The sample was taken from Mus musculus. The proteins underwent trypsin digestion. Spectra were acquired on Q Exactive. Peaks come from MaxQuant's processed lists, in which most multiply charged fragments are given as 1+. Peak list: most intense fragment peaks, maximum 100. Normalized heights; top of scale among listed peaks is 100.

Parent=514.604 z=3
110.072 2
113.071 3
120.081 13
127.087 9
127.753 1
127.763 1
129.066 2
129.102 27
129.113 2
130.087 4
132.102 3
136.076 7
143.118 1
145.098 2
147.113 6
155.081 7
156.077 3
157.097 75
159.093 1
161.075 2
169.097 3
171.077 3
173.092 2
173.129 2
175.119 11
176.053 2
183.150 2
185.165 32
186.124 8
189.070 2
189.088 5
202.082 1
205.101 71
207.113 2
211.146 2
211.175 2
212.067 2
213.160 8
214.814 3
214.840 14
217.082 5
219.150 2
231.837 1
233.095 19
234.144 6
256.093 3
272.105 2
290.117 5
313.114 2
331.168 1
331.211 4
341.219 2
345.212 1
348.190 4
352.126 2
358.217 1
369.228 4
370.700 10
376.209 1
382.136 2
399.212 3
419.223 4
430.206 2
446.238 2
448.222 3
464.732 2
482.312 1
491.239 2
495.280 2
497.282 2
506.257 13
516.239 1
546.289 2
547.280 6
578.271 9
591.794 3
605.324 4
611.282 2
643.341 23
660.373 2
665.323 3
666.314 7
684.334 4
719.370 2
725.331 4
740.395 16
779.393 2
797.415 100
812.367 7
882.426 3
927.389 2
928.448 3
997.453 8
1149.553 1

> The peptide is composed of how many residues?
The peptide has 14 residues.

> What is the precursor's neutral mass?
The expression (m/z − 1.00728) × 3 evaluates to 1540.790 Da.

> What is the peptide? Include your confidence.
IVFGKDYNVSANSK
Confidence: 99%

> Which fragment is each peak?
120.081 [immonium F], 129.102 [y1-H2O], 130.087 [y1-NH3], 136.076 [immonium Y], 147.113 [y1], 185.165 [a2], 213.160 [b2], 234.144 [y2], 331.168 [y3-NH3], 348.190 [y3], 419.223 [y4], 448.222 [int FGKD], 506.257 [y5], 591.794 [y11^2+], 605.324 [y6], 643.341 [b6-NH3], 660.373 [b6], 665.323 [y12^2+], 719.370 [y7], 882.426 [y8], 997.453 [y9]

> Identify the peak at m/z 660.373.
The peak at m/z 660.373 comes from b6, that is, the first 6 residues (IVFGKD), charge 1+.

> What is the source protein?
L-lactate dehydrogenase C chain (Ldhc, P00342), residues 77 to 90.

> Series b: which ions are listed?
b2 and b6.

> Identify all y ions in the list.
y1, y2, y3, y4, y5, y6, y7, y8, y9, y11 and y12.